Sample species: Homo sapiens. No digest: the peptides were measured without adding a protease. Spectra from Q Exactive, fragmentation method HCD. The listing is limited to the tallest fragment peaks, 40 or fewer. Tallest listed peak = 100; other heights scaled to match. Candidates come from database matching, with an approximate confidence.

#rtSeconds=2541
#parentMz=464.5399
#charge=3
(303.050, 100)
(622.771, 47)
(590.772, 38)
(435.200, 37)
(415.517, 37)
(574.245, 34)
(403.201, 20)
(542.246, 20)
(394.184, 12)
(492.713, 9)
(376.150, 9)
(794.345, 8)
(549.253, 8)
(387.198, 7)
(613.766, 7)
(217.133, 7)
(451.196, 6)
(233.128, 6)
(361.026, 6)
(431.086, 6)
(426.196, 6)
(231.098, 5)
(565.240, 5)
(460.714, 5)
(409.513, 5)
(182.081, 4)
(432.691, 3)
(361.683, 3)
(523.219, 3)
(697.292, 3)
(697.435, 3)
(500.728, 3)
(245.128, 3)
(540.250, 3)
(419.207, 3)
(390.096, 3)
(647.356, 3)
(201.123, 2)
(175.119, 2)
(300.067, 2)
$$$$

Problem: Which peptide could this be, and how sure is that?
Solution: FPYDFRDERM[Oxidation] (0.99)

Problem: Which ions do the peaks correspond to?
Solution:
* 217.13 = a2
* 245.13 = b2
* 376.15 = int. PYD
* 387.20 = y3-CH4SO
* 403.20 = y6-CH4SO 2+
* 415.52 = y9 3+
* 426.20 = y6-H2O 2+
* 435.20 = y6 2+
* 451.20 = y3
* 460.71 = y7-CH4SO 2+
* 492.71 = y7 2+
* 523.22 = b4
* 542.25 = y8-CH4SO 2+
* 565.24 = y8-H2O 2+
* 574.25 = y8 2+
* 590.77 = y9-CH4SO 2+
* 613.77 = y9-H2O 2+
* 622.77 = y9 2+
* 794.35 = int. PYDFRD